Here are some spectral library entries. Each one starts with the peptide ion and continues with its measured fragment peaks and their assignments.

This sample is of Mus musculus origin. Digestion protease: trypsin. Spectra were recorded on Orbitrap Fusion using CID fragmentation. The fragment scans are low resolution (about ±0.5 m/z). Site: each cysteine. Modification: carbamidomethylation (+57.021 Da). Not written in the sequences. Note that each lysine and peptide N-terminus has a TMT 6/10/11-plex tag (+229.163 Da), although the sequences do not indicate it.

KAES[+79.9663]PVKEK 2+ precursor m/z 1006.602
376.4	1	y1
787.7	1	b3
856.7	8	b4-H3PO4
862.7	2	y3
879.6	2	?
881.1	1	?
908.6	2	?
943.7	3	y4-H2O
948.8	2	?
958.0	100	parent-H3PO4++
966.6	2	?
967.2	2	?
1058.6	8	y5
1059.7	1	y5 13C
1225.2	1	?
1575.0	1	?
1788.0	1	?
Confidence: 0.99